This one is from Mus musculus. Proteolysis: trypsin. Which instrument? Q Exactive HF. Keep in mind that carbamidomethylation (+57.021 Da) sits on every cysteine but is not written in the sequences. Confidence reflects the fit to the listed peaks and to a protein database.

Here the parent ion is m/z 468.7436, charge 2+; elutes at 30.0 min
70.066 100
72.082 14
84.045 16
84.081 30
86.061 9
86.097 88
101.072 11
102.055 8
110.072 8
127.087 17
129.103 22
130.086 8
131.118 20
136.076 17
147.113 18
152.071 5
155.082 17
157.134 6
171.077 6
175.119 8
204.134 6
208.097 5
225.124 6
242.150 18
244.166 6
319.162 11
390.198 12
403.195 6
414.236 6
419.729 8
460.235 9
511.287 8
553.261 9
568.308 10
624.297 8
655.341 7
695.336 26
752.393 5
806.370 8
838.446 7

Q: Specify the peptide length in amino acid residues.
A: 9 residues in total.

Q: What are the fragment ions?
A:
imm Q-NH3	84.045
imm K-NH3	84.081
imm L/I	86.097
imm Q	101.072
y1-H2O	129.103
y1-NH3	130.086
imm Y	136.076
y1	147.113
b2-NH3	225.124
b2	242.150
y3	319.162
y4	390.198
y8-H2O++	403.195
y5	553.261
y6	624.297
y7	695.336
y8-NH3	806.370

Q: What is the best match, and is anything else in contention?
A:
1. LQAAYAGDK | 99%

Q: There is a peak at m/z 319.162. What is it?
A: mz=319.162; ion=y3; description=the last 3 residues (GDK), charge 1+

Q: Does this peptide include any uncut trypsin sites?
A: None were missed.